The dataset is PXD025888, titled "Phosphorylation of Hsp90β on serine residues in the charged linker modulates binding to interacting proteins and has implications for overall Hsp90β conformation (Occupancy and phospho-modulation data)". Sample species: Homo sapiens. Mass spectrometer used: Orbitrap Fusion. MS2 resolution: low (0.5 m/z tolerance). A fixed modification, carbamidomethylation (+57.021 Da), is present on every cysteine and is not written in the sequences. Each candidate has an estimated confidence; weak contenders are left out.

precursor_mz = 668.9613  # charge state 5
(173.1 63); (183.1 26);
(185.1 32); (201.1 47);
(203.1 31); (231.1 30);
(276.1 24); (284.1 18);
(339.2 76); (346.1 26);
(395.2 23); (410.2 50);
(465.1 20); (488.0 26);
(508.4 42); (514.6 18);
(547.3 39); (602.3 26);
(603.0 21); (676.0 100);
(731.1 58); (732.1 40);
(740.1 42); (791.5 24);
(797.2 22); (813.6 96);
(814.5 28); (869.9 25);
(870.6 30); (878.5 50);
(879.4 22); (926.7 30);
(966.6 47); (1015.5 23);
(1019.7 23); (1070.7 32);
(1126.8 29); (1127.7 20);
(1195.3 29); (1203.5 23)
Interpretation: VTEDPALILHLTSVLLFQFSTHSMLHAPGR(+10)
How sure: 99%
Could also be: -
Calculated mass: 3339.7677 Da
Explained intensity: 69%
Taxon: Homo sapiens
Residues the ladder does not order: V1-T2, E3-D4, P5-L9, L11-T12, S13-V14, S20-T21, M24-L25, P28-G29
Ion assignments: 185.1 = y1, 339.2 = y3, 410.2 = y4, 547.3 = y5, 791.5 = y7, 878.5 = y8, 1015.5 = y9, 508.4 = y9^2, 1203.5 = y11, 676.0 = y12^2, 740.1 = y13^2, 813.6 = y14^2, 869.9 = y15^2, 926.7 = y16^2, 1019.7 = y18^2, 1126.8 = y20^2, 1195.3 = y21^2, 797.2 = y21^3, 966.6 = y26^3, 201.1 = b2, 183.1 = b2-H2O, 173.1 = a2, 602.3 = y11^2 or b11^2, 879.4 = y8 isotope